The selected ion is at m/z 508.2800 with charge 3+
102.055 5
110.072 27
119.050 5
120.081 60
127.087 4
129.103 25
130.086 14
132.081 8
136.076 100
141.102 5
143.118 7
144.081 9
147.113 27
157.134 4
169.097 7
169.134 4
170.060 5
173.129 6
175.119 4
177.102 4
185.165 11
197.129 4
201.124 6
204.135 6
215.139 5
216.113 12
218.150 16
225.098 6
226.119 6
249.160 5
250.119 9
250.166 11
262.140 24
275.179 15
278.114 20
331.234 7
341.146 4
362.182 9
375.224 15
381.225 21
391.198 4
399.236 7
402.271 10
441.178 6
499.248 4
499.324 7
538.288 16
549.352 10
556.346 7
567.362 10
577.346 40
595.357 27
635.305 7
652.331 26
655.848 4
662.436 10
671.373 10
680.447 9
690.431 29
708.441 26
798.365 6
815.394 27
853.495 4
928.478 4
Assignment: ELRPVLYNYLDK
Estimated probability: 99%
Intensity explained: 61%
Order not fixed by the main ion series: E1-R3, P4-V5
What each peak is:
136.08 → imm Y
577.35 → b5-18
690.43 → b6-18
595.36 → b5
147.11 → y1
815.39 → y6
708.44 → b6
652.33 → y5
129.10 → y1-18
262.14 → y2
381.23 → b3-18
278.11 → int. YN
538.29 → y4
375.22 → y3
130.09 → y1-17
567.36 → a5
680.45 → a6
250.12 → int. YN-28
635.31 → y5-17
399.24 → b3
441.18 → int. YNY
798.37 → y6-17
215.14 → a2
102.06 → a1
391.20 → int. LYN
169.13 → int. PV-28
197.13 → int. PV
928.48 → y7
853.50 → b7-18

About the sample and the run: The sample was prepared from Homo sapiens. Sample details: material: blood plasma. Tandem mass spectra were obtained by HCD.